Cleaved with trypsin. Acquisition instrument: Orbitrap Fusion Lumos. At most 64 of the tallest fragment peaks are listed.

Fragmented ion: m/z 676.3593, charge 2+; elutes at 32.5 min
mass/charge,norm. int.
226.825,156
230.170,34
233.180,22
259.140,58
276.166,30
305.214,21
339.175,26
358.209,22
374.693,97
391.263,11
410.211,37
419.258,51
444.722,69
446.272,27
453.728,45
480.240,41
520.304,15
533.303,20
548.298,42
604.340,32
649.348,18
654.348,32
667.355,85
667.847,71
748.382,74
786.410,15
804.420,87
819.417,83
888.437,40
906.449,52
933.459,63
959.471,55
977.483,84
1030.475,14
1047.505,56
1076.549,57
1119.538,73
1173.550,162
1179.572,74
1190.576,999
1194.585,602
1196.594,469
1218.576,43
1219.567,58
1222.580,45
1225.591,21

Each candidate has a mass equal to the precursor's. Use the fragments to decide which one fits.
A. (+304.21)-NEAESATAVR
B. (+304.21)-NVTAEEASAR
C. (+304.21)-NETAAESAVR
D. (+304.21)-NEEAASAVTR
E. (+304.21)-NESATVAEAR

Choice D ((+304.21)-NEEAASAVTR). Ion matches (b and y): 8 for A, 2 for B, 5 for C, 13 for D and 4 for E.

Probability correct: 99%
Explained peaks:
m/z 259.140: y2-NH3
m/z 276.166: y2
m/z 305.214: cleaved tag
m/z 358.209: y3-NH3
m/z 391.263: a1
m/z 419.258: b1
m/z 446.272: y4
m/z 520.304: a2
m/z 533.303: y5
m/z 548.298: b2
m/z 604.340: y6
m/z 649.348: a3
m/z 667.355: prec-H2O^2
m/z 667.847: prec-NH3^2
m/z 748.382: b4
m/z 786.410: y8-H2O
m/z 804.420: y8
m/z 819.417: b5
m/z 888.437: b6-H2O
m/z 906.449: b6
m/z 933.459: y9
m/z 959.471: b7-H2O
m/z 977.483: b7
m/z 1076.549: b8